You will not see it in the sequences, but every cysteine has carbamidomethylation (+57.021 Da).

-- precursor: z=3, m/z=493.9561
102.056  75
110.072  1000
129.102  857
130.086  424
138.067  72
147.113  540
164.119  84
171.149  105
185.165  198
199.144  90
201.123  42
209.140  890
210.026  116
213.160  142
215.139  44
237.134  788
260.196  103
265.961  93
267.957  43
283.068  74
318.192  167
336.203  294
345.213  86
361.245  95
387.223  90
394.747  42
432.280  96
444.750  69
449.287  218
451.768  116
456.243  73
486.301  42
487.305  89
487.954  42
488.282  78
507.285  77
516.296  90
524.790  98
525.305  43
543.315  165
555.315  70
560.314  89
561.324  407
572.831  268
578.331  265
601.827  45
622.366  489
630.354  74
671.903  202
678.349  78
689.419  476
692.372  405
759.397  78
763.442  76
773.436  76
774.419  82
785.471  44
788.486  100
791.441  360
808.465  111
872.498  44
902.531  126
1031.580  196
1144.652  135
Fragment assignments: 147.113: y1 +K, 260.196: y2 +L, 361.245: y3 +T, 432.280: y4 +A, 561.324: y5 +E, 689.419: y6 +K, 345.213: y6^2, 788.486: y7 +V, 394.747: y7^2, 902.531: y8 +N, 451.768: y8^2, 1031.580: y9 +E, 1144.652: y10 +L, 572.831: y10^2, 622.366: y11^2 +V, 671.903: y12^2 +V, 237.134: b2 +HV, 336.203: b3 +V, 449.287: b4 +L, 578.331: b5 +E, 692.372: b6 +N, 791.441: b7 +V, 524.790: b9^2 +KE, 560.314: b10^2 +A, 129.102: y1-H2O, 130.086: y1-NH3, 543.315: y5-H2O, 507.285: y9-H2O^2, 318.192: b3-H2O, 773.436: b7-H2O, 774.419: b7-NH3, 387.223: b7-H2O^2, 601.827: b11-H2O^2, 209.140: a2, 763.442: a7, 487.954: parent-H2O^3, 488.282: parent-NH3^3, 171.149: VV-CO internal, 185.165: VL-CO internal, 199.144: VV internal, 213.160: VL internal, 215.139: TL internal, 456.243: VLEN internal, 102.056: immonium E, 110.072: immonium H
ID: HVVLENVKEATLK (prob. 99%)
Modifications: none
Mass error: +0.5 ppm
Share of listed intensity explained: 89%
Cleavages seen: 12 of 12
From protein: V-type proton ATPase subunit D (VHA-D, Q9XGM1)
Neutral mass: 1478.846 Da
Residues the ladder does not order: none

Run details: Source organism: Arabidopsis thaliana. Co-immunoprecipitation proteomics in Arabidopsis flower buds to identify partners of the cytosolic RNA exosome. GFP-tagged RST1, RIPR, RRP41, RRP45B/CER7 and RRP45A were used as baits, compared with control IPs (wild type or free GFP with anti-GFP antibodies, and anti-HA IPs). Flower buds lysed in Tris/NaCl/Triton buffer; anti-GFP (or anti-HA control) magnetic microbead IP on MACS columns; on-bead elution, trypsin digestion; nanoLC-MS/MS on EASY-nLC 1000 with Q Exactive Plus. Protein digestion was performed with trypsin.